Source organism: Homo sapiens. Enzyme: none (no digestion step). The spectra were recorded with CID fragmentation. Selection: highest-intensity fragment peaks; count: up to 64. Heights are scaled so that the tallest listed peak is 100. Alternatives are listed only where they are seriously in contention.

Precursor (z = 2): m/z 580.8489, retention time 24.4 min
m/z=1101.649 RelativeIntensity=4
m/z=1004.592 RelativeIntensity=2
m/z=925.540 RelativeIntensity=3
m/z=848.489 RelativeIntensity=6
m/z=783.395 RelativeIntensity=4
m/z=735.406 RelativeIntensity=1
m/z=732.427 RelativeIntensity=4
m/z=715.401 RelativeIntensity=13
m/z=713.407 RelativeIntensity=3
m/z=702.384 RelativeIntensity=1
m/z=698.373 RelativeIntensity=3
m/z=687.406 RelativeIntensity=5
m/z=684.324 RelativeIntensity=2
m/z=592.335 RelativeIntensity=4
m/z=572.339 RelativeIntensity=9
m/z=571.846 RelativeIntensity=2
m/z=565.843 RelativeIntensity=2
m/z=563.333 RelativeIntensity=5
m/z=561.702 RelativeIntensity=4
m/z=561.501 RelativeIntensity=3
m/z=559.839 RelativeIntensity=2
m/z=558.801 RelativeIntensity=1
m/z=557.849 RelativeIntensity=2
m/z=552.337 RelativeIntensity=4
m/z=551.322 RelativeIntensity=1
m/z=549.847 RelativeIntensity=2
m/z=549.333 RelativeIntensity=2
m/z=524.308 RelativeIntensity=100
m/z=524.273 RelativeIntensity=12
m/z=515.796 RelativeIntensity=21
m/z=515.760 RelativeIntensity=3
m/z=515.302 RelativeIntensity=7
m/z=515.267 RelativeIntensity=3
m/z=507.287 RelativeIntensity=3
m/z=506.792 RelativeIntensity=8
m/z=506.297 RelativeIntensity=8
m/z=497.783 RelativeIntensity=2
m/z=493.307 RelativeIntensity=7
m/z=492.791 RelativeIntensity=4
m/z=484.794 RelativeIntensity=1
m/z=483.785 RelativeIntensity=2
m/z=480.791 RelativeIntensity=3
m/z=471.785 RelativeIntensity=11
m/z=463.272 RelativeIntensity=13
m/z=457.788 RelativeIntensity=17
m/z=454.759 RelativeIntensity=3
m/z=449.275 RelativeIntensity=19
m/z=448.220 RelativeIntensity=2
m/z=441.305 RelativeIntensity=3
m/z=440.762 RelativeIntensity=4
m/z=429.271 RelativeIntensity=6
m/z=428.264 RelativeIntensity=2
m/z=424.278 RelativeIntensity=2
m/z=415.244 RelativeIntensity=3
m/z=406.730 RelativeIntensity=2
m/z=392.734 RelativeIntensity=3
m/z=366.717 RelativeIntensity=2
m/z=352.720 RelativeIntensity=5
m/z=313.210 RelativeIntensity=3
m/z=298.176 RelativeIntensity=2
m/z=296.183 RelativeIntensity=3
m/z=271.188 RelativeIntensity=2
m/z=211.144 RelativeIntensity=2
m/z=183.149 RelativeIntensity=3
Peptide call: RRKQYPISL
Confidence in the match: high
Molecular formula: C52H89N17O13; Calculated monoisotopic mass: 1159.6826 Da; Backbone bonds with an ion: 8 of 8; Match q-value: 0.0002; Residues whose order the peaks leave open: none
Annotated peaks: 296.183 b2-NH3 | 298.176 internal-PIS | 313.210 b2 | 366.717 b5++ | 406.730 b6-NH3++ | 415.244 b6++ | 424.278 b3-NH3 | 429.271 y4 | 441.305 b3 | 463.272 b7-NH3++ | 471.785 b7++ | 506.297 b8-H2O++ | 506.792 b8-NH3++ | 515.302 b8++ | 552.337 b4-NH3 | 571.846 p-H2O++ | 572.339 p-NH3++ | 592.335 y5 | 702.384 y6-H2O | 715.401 b5-NH3 | 732.427 b5 | 848.489 y7 | 925.540 b7-NH3 | 1004.592 y8